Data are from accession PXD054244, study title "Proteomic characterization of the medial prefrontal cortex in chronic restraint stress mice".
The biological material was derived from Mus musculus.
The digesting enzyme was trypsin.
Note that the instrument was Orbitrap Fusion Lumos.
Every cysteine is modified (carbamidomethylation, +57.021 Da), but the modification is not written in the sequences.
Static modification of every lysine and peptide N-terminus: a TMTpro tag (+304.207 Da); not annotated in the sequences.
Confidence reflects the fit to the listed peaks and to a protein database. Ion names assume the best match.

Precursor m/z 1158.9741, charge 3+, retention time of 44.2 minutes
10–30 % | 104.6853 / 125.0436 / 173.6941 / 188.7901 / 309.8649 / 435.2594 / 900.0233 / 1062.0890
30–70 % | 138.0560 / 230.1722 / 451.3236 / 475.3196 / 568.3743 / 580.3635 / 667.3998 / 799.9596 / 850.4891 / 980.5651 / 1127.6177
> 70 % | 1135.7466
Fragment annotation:
- y1, 451.3236
- b2, 475.3196
- b5^2, 568.3743
- y2, 580.3635
- y3, 667.3998
- b9^2, 799.9596
- b10^2, 850.4891
- b11^2, 900.0233
- y7, 1127.6177
- b5, 1135.7466
Call: AVLKDPNDHTVCYLLFANQSEK
Posterior probability: 90%
Modifications: only the fixed ones; Chemical formula: C137[13C]21H251N33[15N]6O45S; Calculated monoisotopic mass: 3473.8799 Da; Error: +5.9 ppm; From protein: NADH-cytochrome b5 reductase 3 (Cyb5r3, Q9DCN2); Location: 193-214; Residues whose order the peaks leave open: A1-V2, L3-D5, P6-H9, C12-L15, F16-Q19